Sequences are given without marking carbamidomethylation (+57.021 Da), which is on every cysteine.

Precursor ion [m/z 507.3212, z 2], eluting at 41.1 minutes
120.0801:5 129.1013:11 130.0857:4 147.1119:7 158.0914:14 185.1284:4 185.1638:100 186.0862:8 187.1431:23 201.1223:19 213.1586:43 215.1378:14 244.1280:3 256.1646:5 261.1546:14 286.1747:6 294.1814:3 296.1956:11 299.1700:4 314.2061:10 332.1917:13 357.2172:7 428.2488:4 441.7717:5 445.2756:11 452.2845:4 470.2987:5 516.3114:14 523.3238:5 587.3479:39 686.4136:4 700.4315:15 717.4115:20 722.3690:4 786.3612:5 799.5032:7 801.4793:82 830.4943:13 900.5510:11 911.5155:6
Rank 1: IVTLAALANK, 0.99
Mods: none | Molecular formula: C46H84N12O13 | Calculated monoisotopic mass: 1012.6281 Da | Error: -0.2 ppm | Backbone bonds with an ion: 9 of 9 | Source protein: HTH OST-type domain-containing protein (lotr-1, A5Z2T6) | Protein positions: 215-224 | Taxon: Caenorhabditis elegans | Measured neutral mass: 1012.628 Da | Stretches of unproven order: none
Explained peaks: y1-18 = 129.10 | y1-17 = 130.09 | y1 = 147.11 | AN-28 internal = 158.09 | LA internal = 185.13 | a2 = 185.16 | AN internal = 186.09 | TL-28 internal = 187.14 | VT internal = 201.12 | b2 = 213.16 | TL internal = 215.14 | y2-17 = 244.13 | LAA internal = 256.16 | y2 = 261.15 | TLA internal = 286.17 | y6(2+) = 294.18 | b3-18 = 296.20 | LAN internal = 299.17 | b3 = 314.21 | y3 = 332.19 | y4-17 = 428.25 | y9-18(2+) = 441.77 | y4 = 445.28 | y5 = 516.31 | y6 = 587.35 | y7 = 700.43 | y8 = 801.48 | y9 = 900.55

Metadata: Taxon: Caenorhabditis elegans. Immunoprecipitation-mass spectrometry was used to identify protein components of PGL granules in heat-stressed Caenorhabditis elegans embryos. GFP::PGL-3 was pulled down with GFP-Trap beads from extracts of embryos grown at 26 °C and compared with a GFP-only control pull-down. Sample details: material: embryos; treatment: heat stress (26 °C); extract: GFP-Trap immunoprecipitation. The protein sample was treated with trypsin for digestion. MS/MS on Orbitrap Exploris 480, fragmentation by HCD.